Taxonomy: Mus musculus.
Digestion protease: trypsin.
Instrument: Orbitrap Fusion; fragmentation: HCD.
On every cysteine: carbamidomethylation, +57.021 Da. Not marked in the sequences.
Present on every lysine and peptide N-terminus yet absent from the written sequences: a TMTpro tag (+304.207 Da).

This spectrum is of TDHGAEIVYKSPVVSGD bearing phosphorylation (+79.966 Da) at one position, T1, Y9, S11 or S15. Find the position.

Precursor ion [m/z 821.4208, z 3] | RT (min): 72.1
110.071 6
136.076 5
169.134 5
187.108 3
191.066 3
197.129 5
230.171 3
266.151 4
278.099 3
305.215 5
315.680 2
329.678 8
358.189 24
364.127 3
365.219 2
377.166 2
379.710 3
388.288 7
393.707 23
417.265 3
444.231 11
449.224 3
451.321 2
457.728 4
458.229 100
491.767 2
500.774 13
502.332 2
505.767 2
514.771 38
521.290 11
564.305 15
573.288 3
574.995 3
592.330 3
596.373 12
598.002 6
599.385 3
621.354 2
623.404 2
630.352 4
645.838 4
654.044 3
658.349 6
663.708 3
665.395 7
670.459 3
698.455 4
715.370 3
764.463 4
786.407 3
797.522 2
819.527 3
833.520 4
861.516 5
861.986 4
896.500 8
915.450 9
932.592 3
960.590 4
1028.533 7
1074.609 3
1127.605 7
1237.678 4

ion(s): b9++ at 645.838 and b10++ at 861.986 | fits: S11 | does not fit: Y9. Evidence: y3 at 278.099, y4 at 377.166 and y6 at 573.288. Fits S11. Does not fit S15. Agreement with b4++ at 358.189, b5++ at 393.707 and b7++ at 514.771 is found for S11 but not for T1. TDHGAEIVYKS(ph)PVVSGD, with S11 as the site.

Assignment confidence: very high
Peaks accounted for:
b6++	458.229
b7++	514.771
b4++	358.189
b5++	393.707
b8++	564.305
YK internal	596.373
b2	521.290
b6	915.450
b11-H3PO4++	896.500
b3++	329.678
b7	1028.533
b8	1127.605
b3	658.349
immonium H	110.071
intact tag	305.215
PV internal	197.129
PV-CO internal	169.134
immonium Y	136.076
b10++	861.986
y9-H3PO4	1237.678
b9++	645.838
a3	630.352
y8-H3PO4	1074.609
b6-H2O++	449.224
y3	278.099
S(ph)PV internal	364.127
b5	786.407
y6	573.288
VS internal	187.108
y2	191.066
b4	715.370
y4	377.166
b7-H2O++	505.767